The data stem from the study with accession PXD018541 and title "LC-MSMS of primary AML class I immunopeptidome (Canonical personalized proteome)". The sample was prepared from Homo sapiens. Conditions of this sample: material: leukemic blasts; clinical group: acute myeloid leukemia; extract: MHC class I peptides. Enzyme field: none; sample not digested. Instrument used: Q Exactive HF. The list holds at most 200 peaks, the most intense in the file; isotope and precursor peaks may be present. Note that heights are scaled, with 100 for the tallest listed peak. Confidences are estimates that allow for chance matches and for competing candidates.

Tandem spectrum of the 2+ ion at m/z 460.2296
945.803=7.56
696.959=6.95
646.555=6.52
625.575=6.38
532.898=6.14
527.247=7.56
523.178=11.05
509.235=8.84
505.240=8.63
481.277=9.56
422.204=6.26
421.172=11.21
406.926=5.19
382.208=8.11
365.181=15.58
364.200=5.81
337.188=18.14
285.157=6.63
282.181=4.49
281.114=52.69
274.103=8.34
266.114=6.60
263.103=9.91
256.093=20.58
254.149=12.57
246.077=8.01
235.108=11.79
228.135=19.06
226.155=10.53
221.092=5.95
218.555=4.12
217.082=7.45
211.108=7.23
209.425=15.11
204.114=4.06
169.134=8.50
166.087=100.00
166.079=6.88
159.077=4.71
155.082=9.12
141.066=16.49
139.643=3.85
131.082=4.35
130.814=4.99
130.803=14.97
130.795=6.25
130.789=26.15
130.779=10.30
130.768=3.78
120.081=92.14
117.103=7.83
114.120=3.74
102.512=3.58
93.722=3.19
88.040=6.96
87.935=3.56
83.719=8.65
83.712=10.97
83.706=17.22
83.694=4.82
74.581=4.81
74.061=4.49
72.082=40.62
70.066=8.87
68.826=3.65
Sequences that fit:
#1 VQGPVGTDF 0.99
PTMs: none
Chemical formula: C41H62N10O14
Monoisotopic mass: 918.4447 Da
Precursor mass error: -0.1 ppm
Bond coverage: 6 of 8
Observed mass: 918.445 Da
Order not shown by the fragments: V1-Q2, G6-T7
What each peak is:
m/z 70.066: P immonium
m/z 72.082: V immonium
m/z 74.061: T immonium
m/z 88.040: D immonium
m/z 120.081: F immonium
m/z 131.082: internal GT-CO
m/z 141.066: internal GT-H2O
m/z 155.082: internal GP
m/z 159.077: internal GT
m/z 166.087: y1
m/z 211.108: b2-NH3
m/z 217.082: internal TD
m/z 228.135: b2
m/z 254.149: internal GPV
m/z 256.093: internal GTD-H2O
m/z 263.103: y2-H2O
m/z 274.103: internal GTD
m/z 281.114: y2
m/z 285.157: b3
m/z 364.200: b4-H2O
m/z 365.181: b4-NH3
m/z 382.208: b4
m/z 421.172: y4-H2O
m/z 481.277: b5